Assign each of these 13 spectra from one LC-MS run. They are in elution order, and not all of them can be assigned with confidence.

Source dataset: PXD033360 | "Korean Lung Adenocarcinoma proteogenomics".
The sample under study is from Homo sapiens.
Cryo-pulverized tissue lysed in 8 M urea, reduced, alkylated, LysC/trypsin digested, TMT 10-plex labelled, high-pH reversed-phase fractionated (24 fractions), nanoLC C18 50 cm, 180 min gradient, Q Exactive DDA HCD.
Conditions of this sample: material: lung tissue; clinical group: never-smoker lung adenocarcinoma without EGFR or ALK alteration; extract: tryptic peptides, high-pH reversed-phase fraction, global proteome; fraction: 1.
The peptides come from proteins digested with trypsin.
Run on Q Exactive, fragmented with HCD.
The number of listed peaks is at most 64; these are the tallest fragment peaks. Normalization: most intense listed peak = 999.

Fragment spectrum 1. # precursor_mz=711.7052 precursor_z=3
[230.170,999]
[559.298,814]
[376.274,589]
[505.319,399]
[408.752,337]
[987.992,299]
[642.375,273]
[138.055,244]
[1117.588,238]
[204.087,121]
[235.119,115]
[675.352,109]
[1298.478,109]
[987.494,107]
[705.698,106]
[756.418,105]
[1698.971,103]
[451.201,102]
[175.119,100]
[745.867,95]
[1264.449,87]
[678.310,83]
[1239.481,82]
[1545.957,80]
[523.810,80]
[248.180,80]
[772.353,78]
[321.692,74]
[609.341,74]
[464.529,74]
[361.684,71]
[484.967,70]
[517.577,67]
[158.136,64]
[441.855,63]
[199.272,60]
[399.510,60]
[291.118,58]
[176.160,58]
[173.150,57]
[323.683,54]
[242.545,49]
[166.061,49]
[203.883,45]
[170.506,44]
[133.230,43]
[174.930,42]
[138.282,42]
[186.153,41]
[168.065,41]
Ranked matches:
1) (tmt)-NK(tmt)DEGDVC(cam)NHEK(tmt) picked at isotope +1 0.99
Explained intensity: 56%
Bond coverage: 6 of 11
Annotated peaks:
mz,ion
230.17,tag ion
321.69,y3^2+
376.27,y1
408.75,b3^2+
505.32,y2
559.30,b6^2+
642.38,y3
705.70,prec-NH3^3+
745.87,b9^2+
756.42,y4
1117.59,b6

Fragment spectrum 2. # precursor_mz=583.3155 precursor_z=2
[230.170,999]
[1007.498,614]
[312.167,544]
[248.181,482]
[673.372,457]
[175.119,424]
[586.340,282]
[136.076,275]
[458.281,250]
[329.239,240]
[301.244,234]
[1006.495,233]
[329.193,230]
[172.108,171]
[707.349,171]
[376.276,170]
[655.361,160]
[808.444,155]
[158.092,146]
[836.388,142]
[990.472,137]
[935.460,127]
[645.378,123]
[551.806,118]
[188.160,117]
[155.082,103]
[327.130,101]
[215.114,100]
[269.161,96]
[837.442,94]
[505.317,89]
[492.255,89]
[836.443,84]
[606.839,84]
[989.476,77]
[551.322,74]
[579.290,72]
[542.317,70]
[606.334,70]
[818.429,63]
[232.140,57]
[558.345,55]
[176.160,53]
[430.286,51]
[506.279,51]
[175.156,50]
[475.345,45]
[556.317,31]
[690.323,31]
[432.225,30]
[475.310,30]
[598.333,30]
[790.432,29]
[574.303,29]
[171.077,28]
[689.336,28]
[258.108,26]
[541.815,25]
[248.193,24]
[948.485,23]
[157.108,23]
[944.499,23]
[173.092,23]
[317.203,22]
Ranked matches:
1) (tmt)-VEQSYPGR picked at isotope +1 0.99
Explained intensity: 63%
Bond coverage: 7 of 7
Annotated peaks:
mz,ion
136.08,imm Y
155.08,internal PG
157.11,y1-H2O
158.09,y1-NH3
175.12,y1
215.11,y2-NH3
230.17,tag ion
232.14,y2
258.11,internal EQ
301.24,a1
312.17,y3-NH3
329.19,y3
329.24,b1
430.29,a2
458.28,b2
492.26,y4
558.35,a3
574.30,prec-NH3^2+
579.29,y5
586.34,b3
645.38,a4
655.36,b4-H2O
673.37,b4
689.34,y6-H2O
690.32,y6-NH3
707.35,y6
808.44,a5
818.43,b5-H2O
836.39,y7
836.44,b5
837.44,b5 M+1

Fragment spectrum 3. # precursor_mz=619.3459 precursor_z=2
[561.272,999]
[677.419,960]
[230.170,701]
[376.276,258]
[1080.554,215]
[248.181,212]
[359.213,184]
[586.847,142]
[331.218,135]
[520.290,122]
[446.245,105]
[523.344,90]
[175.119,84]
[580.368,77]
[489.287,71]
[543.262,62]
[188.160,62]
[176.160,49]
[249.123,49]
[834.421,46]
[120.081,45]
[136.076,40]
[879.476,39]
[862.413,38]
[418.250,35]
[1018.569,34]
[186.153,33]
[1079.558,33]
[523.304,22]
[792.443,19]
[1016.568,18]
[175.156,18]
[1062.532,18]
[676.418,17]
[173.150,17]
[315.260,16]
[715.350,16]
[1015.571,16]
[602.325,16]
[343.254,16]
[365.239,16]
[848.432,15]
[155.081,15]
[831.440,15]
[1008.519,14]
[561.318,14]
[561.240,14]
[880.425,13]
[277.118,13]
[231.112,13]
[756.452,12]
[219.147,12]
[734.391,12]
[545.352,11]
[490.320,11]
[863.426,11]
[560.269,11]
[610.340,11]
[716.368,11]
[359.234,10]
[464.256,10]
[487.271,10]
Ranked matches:
1) (tmt)-ESDPGFK(tmt) 0.99
Precursor error: +1.3 ppm
Explained intensity: 71%
Bond coverage: 6 of 6
Annotated peaks:
mz,ion
120.08,imm F
155.08,internal PG
230.17,tag ion
331.22,a1
359.21,b1
376.28,y1
418.25,a2
446.25,b2
523.34,y2
543.26,b3-H2O
561.27,b3
580.37,y3
610.34,prec-H2O^2+
677.42,y4
715.35,b5
792.44,y5
834.42,a6
862.41,b6
879.48,y6

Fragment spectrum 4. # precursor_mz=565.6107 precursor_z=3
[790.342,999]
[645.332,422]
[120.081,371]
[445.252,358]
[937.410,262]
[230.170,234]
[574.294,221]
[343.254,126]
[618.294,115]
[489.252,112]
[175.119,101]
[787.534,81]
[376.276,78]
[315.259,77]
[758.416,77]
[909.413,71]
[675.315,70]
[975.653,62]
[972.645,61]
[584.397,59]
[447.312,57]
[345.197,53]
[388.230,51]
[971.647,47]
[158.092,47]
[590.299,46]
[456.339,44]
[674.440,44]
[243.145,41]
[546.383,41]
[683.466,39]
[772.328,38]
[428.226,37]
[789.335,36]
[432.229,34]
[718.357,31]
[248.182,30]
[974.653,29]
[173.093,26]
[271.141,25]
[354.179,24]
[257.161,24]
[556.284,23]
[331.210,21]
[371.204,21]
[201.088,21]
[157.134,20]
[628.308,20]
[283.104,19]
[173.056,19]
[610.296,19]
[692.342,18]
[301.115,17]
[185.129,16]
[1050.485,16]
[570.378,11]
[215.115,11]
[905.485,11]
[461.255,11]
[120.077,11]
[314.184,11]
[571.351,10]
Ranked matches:
1) (tmt)-DSGEGDFLAEGGGVR 0.99
Precursor error: -0.4 ppm
Explained intensity: 78%
Bond coverage: 13 of 14
Annotated peaks:
mz,ion
120.08,imm F
157.13,internal LA-CO
158.09,y1-NH3
173.06,internal GD
173.09,internal AE-CO
175.12,y1
185.13,internal LA
201.09,internal AE
230.17,tag ion
257.16,y2-NH3
271.14,internal GGGV
301.12,internal EGGG
314.18,y3-NH3
331.21,y3
345.20,b1
371.20,y4-NH3
388.23,y4
428.23,y5-NH3
432.23,b2
445.25,y5
461.26,a3
489.25,b3
556.28,y6-H2O
574.29,y6
590.30,a4
618.29,b4
628.31,y7-NH3
645.33,y7
675.32,b5
758.42,y8
772.33,b6-H2O
790.34,b6
905.49,y9
909.41,a7
937.41,b7
1050.49,b8

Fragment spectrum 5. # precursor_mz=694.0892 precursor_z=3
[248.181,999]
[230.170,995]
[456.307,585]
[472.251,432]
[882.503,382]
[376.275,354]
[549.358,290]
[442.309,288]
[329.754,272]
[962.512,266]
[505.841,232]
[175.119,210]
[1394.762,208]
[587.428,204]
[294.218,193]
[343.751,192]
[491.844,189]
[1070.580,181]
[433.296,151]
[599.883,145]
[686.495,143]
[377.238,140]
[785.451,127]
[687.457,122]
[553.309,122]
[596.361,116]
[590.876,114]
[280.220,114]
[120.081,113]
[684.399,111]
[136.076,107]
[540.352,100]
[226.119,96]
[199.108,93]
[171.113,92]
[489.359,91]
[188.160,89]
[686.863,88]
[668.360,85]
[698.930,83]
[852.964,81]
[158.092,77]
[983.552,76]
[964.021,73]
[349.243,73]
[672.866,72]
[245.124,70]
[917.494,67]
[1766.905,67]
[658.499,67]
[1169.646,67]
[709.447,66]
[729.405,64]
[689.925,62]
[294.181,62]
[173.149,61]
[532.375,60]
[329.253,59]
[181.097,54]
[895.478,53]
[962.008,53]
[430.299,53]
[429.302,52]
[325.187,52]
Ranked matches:
1) (tmt)-K(tmt)VPQVSTPTLVE(-h2o)VSR 0.75
2) (tmt)-K(tmt)VPQVSTPTLVEVS(-h2o)R 0.15
Annotated peaks under the best match:
mz,ion
158.09,y1-NH3
171.11,internal TP-CO
175.12,y1
181.10,internal TP-H2O
199.11,internal TP
226.12,internal PQ
230.17,tag ion
245.12,y2-NH3
294.22,b1^2+
325.19,internal VPQ
343.75,b2^2+
456.31,b4^2+
472.25,y4
505.84,b5^2+
540.35,b6-H2O^2+
549.36,b6^2+
553.31,y5-H2O
587.43,b1
590.88,b7-H2O^2+
599.88,b7^2+
658.50,a2
684.40,y6
686.50,b2
689.93,b9-H2O^2+
698.93,b9^2+
785.45,y7
882.50,y8
983.55,y9
1070.58,y10
1169.65,y11
1394.76,y13

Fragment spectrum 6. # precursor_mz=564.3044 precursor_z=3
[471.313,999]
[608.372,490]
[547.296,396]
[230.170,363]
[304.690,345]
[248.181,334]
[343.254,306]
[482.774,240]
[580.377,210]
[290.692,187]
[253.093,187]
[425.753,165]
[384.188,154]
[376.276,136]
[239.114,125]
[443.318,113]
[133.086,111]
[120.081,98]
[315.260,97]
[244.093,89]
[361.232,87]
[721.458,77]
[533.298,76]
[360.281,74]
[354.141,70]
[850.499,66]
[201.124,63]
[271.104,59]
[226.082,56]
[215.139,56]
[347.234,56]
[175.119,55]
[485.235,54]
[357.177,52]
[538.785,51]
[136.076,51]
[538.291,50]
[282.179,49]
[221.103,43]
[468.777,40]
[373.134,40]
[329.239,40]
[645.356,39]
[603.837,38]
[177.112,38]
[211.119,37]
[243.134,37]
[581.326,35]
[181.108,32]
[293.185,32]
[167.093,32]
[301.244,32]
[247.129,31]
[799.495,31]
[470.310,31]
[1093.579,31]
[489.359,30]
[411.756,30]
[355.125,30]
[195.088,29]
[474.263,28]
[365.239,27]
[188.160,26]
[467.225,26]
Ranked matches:
1) (tmt)-LQHLENELTHDI 0.99
Precursor error: +1.5 ppm
Explained intensity: 74%
Bond coverage: 10 of 11
Annotated peaks:
mz,ion
211.12,internal TH-CO
215.14,internal LT
221.10,internal TH-H2O
226.08,internal EN-H2O
230.17,tag ion
239.11,internal TH
243.13,internal LE
244.09,internal EN
247.13,y2
253.09,internal HD
304.69,b3^2+
315.26,a1
343.25,b1
354.14,internal THD
355.13,internal ENE-H2O
357.18,internal LEN
361.23,b4^2+
373.13,internal ENE
384.19,y3
425.75,b5^2+
443.32,a2
467.23,y4-H2O
471.31,b2
474.26,b6-NH3^2+
482.77,b6^2+
485.24,y4
538.29,b7-H2O^2+
538.79,b7-NH3^2+
547.30,b7^2+
580.38,a3
603.84,b8^2+
608.37,b3
645.36,b9-H2O^2+
721.46,b4
850.50,b5
1093.58,b7

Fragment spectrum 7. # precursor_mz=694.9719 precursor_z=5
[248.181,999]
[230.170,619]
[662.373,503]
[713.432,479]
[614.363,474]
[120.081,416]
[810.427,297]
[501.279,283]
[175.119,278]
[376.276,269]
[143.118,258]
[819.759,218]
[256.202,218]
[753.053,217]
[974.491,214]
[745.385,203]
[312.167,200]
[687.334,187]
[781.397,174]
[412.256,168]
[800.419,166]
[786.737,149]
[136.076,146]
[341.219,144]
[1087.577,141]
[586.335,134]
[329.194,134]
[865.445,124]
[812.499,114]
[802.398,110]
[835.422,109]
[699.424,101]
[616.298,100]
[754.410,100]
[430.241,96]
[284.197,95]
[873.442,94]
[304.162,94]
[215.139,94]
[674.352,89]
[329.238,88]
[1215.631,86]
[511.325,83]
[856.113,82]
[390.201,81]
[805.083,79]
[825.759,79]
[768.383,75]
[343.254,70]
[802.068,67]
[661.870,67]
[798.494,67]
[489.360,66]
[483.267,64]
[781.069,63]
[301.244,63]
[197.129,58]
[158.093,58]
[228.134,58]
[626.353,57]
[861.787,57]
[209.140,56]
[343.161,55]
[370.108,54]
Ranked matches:
1) (tmt)-VMATTGGTNLRDDIM(ox)RLDDTVHVVIATPGR picked at isotope +1 0.80
2) (tmt)-VM(ox)ATTGGTNLRDDIMRLDDTVHVVIATPGR picked at isotope +1 0.10
Annotated peaks under the best match:
mz,ion
158.09,y1-NH3
175.12,y1
230.17,tag ion
284.20,internal VIA
301.24,a1
312.17,y3-NH3
329.19,y3
329.24,b1
430.24,y4
483.27,y5-H2O
501.28,y5
614.36,y6
713.43,y7
781.40,b13^2+
812.50,y8

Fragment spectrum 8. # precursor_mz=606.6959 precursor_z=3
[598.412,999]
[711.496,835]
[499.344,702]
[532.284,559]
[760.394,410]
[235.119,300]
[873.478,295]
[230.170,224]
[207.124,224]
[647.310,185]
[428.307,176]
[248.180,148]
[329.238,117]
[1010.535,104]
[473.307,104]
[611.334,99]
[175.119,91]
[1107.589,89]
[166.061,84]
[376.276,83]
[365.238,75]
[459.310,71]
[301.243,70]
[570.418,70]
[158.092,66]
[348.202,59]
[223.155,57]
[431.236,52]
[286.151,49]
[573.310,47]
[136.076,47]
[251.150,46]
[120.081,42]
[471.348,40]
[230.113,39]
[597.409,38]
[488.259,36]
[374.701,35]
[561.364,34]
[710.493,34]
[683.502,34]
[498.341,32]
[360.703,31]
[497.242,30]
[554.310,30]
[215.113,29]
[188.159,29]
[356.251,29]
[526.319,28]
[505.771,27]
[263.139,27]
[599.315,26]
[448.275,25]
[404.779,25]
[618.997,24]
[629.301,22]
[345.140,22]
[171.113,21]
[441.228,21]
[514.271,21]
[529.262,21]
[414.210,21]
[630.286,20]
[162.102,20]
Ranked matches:
1) (tmt)-VVAVLPHILDTGAAGR 0.99
Precursor error: -3.7 ppm
Explained intensity: 83%
Bond coverage: 12 of 15
Annotated peaks:
mz,ion
158.09,y1-NH3
171.11,internal VA
175.12,y1
207.12,internal PH-CO
215.11,y2-NH3
223.16,internal HI-CO
230.11,internal TGA
230.17,tag ion
235.12,internal PH
251.15,internal HI
286.15,y3-NH3
301.24,a1
329.24,b1
345.14,internal DTGA
348.20,internal LPH
414.21,y5-NH3
428.31,b2
431.24,y5
471.35,a3
473.31,b7^2+
499.34,b3
505.77,y10^2+
514.27,y6-H2O
532.28,y6
570.42,a4
598.41,b4
629.30,y7-H2O
630.29,y7-NH3
647.31,y7
683.50,a5
711.50,b5
760.39,y8
873.48,y9
1010.54,y10
1107.59,y11

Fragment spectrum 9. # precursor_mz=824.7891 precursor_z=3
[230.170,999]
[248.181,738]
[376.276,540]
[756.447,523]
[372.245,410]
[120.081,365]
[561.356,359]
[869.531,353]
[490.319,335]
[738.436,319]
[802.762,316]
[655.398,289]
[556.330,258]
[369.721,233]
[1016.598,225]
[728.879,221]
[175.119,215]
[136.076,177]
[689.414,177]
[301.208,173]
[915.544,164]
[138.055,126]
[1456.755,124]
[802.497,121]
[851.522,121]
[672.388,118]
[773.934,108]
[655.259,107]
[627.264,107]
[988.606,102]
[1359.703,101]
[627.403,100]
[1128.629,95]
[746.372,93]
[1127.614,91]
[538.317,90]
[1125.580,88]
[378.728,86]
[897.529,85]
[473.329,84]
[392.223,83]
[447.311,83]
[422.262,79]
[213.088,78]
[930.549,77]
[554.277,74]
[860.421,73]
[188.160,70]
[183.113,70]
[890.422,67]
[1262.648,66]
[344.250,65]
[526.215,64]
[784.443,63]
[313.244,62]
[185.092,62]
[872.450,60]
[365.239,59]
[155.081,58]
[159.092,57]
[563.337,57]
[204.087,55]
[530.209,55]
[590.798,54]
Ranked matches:
1) (tmt)-AAPSVTLFPPS(fo)SEELQANK(tmt) 0.45
2) (tmt)-AAPSVTLFPPSS(fo)EELQANK(tmt) 0.45
Annotated peaks under the best match:
mz,ion
120.08,imm F
185.09,internal PS
213.09,internal PS(fo)
230.17,tag ion
301.21,b1
344.25,a2
372.25,b2
376.28,y1
490.32,y2
526.22,internal PPS(fo)SE
538.32,b4-H2O
556.33,b4
561.36,y3
627.40,a5
655.26,internal PPS(fo)SEE
655.40,b5
672.39,y4-NH3
689.41,y4
728.88,y11^2+
738.44,b6-H2O
756.45,b6
802.50,y5
851.52,b7-H2O
869.53,b7
988.61,a8
1016.60,b8
1262.65,y9
1359.70,y10
1456.76,y11

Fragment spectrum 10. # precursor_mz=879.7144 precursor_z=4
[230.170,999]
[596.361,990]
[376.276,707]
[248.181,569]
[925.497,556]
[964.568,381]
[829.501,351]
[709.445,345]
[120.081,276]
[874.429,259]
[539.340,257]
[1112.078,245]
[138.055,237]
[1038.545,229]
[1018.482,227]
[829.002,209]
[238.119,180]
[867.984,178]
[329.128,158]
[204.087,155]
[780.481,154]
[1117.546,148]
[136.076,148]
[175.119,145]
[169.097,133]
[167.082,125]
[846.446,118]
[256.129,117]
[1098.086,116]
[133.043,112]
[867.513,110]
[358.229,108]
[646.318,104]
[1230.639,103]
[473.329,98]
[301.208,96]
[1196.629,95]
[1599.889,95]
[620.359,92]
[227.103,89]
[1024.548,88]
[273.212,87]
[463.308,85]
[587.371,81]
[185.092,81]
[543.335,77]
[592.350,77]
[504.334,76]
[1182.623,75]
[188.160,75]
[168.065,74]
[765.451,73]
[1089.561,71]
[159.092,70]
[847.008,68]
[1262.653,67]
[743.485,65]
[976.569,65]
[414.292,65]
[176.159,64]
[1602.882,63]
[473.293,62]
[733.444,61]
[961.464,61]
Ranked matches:
1) (tmt)-QQC(cam)LDSGVLFK(tmt)DPEFPAC(cam)PSALGYK(tmt) picked at isotope +1 0.99
Explained intensity: 68%
Bond coverage: 18 of 24
Annotated peaks:
mz,ion
120.08,imm F
133.04,imm C(cam)
136.08,imm Y
167.08,internal PS-H2O
169.10,internal PA
185.09,internal PS
227.10,internal PE
230.17,tag ion
238.12,internal PSA-H2O
256.13,internal PSA
329.13,internal PAC(cam)
358.23,b1
376.28,y1
473.29,internal K(tmt)D
539.34,y2
596.36,y3
620.36,internal FK(tmt)D
646.32,b3
709.45,y4
733.44,internal LFK(tmt)D
780.48,y5
867.51,y6
867.98,b11^2+
874.43,b5
925.50,b12^2+
961.46,b6
964.57,y7
1018.48,b7
1038.55,b14^2+
1089.56,a8
1112.08,b15^2+
1117.55,b8
1230.64,b9

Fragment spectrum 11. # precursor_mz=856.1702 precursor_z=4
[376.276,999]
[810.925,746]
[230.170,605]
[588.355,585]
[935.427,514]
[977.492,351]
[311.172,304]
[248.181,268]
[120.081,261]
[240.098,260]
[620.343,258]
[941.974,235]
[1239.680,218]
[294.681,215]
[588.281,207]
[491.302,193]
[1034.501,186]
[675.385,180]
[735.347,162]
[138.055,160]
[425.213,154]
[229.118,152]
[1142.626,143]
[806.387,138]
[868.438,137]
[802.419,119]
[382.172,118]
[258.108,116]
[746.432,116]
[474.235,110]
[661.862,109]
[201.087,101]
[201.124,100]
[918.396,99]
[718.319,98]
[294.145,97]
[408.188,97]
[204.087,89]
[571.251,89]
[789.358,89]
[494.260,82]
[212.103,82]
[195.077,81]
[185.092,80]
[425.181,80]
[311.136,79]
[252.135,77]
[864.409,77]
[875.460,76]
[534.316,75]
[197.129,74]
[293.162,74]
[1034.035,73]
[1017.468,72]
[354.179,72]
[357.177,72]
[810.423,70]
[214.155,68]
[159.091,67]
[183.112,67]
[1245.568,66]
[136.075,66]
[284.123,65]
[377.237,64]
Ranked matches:
1) NPVNYFAEVEQIAFDPSNM(ox)PPGIEASPDK(tmt) 0.75
2) NPVNYFAEVEQIAFDP(ox)SNMPPGIEASPDK(tmt) 0.20
Annotated peaks under the best match:
mz,ion
120.08,imm F
136.08,imm Y
185.09,internal PS
195.08,b2-NH3
197.13,internal PV
201.09,internal AE
201.12,internal EV-CO
212.10,b2
229.12,internal EV
230.17,tag ion
240.10,internal EQ-H2O
252.14,internal PPG
258.11,internal EQ
293.16,b3-H2O
294.15,b3-NH3
294.68,y3^2+
311.17,b3
357.18,internal VEQ
376.28,y1
408.19,b4-NH3
425.18,internal NYF
425.21,b4
474.24,internal PVNY
491.30,y2
494.26,internal PPGIE
571.25,b5-NH3
588.28,b5
588.36,y3
620.34,y10^2+
675.39,y4
718.32,b6-NH3
735.35,b6
746.43,y5
789.36,b7-NH3
806.39,b7
875.46,y6
918.40,b8-NH3
935.43,b8
1017.47,b9-NH3
1034.50,b9
1142.63,y9
1239.68,y10

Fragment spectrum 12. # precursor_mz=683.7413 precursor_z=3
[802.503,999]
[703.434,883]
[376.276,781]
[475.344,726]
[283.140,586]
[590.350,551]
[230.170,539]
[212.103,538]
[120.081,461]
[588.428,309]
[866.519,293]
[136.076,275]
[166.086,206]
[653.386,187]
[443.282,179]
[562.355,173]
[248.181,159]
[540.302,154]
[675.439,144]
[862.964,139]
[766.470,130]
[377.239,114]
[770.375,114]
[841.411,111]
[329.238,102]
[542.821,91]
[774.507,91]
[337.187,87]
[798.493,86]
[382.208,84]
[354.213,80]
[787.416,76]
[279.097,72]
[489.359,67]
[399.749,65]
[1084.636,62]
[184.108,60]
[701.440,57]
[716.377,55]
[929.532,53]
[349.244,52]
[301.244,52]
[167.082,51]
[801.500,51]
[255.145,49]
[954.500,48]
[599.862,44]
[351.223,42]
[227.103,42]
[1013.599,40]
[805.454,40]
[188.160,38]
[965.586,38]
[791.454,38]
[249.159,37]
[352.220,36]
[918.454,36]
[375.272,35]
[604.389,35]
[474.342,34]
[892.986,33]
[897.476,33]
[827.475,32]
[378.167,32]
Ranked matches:
1) (tmt)-VNFLVPNAVYDIVK(tmt) 0.99
Precursor error: -2.7 ppm
Explained intensity: 74%
Bond coverage: 11 of 13
Annotated peaks:
mz,ion
120.08,imm F
136.08,imm Y
184.11,internal PN-CO
212.10,internal PN
230.17,tag ion
279.10,internal YD
283.14,internal PNA
301.24,a1
329.24,b1
376.28,y1
378.17,internal VYD
382.21,internal VPNA
443.28,b2
475.34,y2
562.36,a3
588.43,y3
590.35,b3
675.44,a4
703.43,b4
774.51,a5
802.50,b5
866.52,y5
965.59,y6
1013.60,b7
1084.64,b8

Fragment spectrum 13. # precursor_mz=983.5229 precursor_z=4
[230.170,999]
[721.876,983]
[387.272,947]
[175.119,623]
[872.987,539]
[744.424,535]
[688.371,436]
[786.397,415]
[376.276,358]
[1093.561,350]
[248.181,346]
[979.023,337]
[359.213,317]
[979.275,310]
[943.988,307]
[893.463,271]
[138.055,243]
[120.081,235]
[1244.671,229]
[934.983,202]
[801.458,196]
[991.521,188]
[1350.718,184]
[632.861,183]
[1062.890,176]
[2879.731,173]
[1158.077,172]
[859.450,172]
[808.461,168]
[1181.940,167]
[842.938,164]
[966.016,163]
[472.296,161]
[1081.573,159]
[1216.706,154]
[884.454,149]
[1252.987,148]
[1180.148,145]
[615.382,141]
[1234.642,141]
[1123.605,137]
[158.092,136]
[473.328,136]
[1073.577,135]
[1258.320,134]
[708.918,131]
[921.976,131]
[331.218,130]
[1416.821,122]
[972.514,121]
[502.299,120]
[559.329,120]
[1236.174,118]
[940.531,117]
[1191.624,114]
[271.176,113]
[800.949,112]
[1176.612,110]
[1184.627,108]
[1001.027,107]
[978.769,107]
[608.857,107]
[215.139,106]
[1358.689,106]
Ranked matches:
1) (tmt)-EISELRQQNDELTTLADEAQSLK(tmt)DEIDVLR picked at isotope +1 0.99
Explained intensity: 77%
Bond coverage: 21 of 29
Annotated peaks:
mz,ion
158.09,y1-NH3
175.12,y1
215.14,internal LT
230.17,tag ion
271.18,y2-NH3
331.22,a1
359.21,b1
387.27,y3
472.30,b2
502.30,y4
559.33,b3
608.86,y8^2+
615.38,y5
688.37,b4
708.92,y10^2+
721.88,b10^2+
744.42,y6
786.40,b11^2+
801.46,b5
808.46,y12^2+
842.94,b12^2+
859.45,y7
872.99,y13^2+
884.45,b13-H2O^2+
893.46,b13^2+
934.98,b14-H2O^2+
940.53,b6-NH3
943.99,b14^2+
966.02,y15^2+
978.77,prec-H2O^4+
979.02,prec-NH3^4+
979.28,prec-NH3^4+ M+1
991.52,b15-H2O^2+
1062.89,b24^3+
1081.57,y26^3+
1093.56,b17^2+
1123.61,y18^2+
1158.08,b18^2+
1180.15,y19^2+
1181.94,b27^3+
1216.71,y8
1244.67,y20^2+
1416.82,y10